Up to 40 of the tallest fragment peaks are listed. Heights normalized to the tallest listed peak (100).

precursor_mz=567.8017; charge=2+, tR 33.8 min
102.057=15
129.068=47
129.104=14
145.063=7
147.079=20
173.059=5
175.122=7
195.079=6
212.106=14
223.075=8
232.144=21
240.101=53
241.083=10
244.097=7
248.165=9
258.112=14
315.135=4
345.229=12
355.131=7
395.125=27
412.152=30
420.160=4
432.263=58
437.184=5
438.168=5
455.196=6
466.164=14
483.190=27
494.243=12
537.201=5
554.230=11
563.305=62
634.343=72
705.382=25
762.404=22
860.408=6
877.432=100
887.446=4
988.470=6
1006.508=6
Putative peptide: unknown
Precursor neutral mass: 1133.589 Da

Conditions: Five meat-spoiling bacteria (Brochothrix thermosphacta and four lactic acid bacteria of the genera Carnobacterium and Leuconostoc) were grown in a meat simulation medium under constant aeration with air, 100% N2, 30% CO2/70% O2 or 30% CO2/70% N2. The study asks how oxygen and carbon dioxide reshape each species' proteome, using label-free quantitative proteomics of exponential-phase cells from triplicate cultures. Experimental condition: material: bacterial cells; medium: meat simulation medium; time: exponential growth phase. Enzymatic digestion was performed using trypsin. Fragmentation: HCD; instrument: Q Exactive HF-X.